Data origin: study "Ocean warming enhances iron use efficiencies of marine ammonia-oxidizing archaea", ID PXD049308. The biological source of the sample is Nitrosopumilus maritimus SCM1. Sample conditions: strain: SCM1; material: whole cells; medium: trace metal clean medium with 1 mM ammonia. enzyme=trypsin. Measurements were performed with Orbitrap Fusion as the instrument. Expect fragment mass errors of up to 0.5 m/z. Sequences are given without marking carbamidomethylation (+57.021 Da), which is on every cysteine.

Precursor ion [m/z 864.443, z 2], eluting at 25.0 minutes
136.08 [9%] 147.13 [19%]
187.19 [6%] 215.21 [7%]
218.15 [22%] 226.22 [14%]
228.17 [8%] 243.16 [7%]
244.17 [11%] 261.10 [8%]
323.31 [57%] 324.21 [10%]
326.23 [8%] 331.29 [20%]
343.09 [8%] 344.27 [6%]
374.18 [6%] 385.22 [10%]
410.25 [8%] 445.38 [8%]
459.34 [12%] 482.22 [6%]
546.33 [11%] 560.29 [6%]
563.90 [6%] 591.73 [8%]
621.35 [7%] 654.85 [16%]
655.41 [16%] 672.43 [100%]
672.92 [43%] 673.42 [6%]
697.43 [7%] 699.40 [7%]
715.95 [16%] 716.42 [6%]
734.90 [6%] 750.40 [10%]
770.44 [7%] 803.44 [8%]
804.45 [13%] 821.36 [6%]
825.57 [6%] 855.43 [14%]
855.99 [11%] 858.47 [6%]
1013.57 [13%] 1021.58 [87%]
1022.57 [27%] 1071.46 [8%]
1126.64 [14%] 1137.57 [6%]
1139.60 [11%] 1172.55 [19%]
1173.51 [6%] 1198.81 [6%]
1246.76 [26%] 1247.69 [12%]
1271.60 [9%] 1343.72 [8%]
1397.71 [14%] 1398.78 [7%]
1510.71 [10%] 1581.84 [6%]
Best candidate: [Gln->pyro-Glu]-QWSPPKPNYTSGALAK [99%]
Modified residues: cyclisation to pyroglutamate on the N-terminus; Theoretical neutral mass: 1726.8679 Da; Matched intensity: 51%; Observed mass: 1726.871 Da; Residues whose order the peaks leave open: Q1-W2, P5-K6, N8-T10, G12-A13
Assigned peaks: {"147.13": "y1 +K", "218.15": "y2 +A", "331.29": "y3 +L", "459.34": "y5 +GA", "546.33": "y6 +S", "1021.58": "y10", "1246.76": "y12 +PK", "1343.72": "y13 +P", "672.43": "y13++", "715.95": "y14++ +S", "385.22": "b3 +[Gln->pyro-Glu]-QWS", "482.22": "b4 +P", "804.45": "b7 +PKP", "1397.71": "b13", "699.40": "b13++", "1510.71": "b14 +L", "1581.84": "b15 +A", "855.43": "parent-H2O++", "136.08": "Y immonium", "1022.57": "y10 iso1", "1247.69": "y12 iso1", "1398.78": "b13 iso1"}